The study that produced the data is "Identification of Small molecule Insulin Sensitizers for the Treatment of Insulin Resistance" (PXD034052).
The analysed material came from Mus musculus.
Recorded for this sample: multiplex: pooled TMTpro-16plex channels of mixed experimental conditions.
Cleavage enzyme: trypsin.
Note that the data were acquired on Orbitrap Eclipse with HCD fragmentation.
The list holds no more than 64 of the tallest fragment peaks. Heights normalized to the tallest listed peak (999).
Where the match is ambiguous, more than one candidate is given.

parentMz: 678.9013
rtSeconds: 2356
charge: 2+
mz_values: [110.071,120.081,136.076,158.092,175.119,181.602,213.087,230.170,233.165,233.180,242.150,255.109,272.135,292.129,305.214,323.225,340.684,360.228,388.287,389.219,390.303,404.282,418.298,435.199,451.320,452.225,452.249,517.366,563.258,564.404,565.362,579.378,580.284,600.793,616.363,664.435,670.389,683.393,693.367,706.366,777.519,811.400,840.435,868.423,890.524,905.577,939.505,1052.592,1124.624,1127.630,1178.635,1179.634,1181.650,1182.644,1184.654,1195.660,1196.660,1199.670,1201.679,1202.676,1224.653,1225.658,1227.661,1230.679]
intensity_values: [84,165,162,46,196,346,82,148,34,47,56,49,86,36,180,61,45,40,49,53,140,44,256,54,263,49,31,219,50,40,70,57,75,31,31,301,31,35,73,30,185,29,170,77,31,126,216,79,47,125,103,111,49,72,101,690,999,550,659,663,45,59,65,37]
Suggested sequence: [TMTpro]-LVFIQYNR - 0.99
Calculated monoisotopic mass: 1355.7886 Da; Matched intensity: 31%; Cleavages seen: 6 of 7; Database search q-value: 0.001; Protein: Alanine--tRNA ligase, cytoplasmic (Aars1, Q8BGQ7)
Assignments: y1+ at 175.119 | y3+ at 452.225 | y4+ at 580.284 | y5+ at 693.367 | y6+ at 840.435 | y7+ at 939.505 | b1+ at 418.298 | b2+ at 517.366 | b3+ at 664.435 | b4+ at 777.519 | b5+ at 905.577 | y1-NH3+ at 158.092 | y2-NH3+ at 272.135 | y3-NH3+ at 435.199 | y4-NH3+ at 563.258 | a1+ at 390.303 | parent-NH3++ at 670.389 | int(VFI) at 360.228 | int(FIQ) at 389.219 | Imm-F at 120.081 | Imm-Y at 136.076 | whole tag at 305.214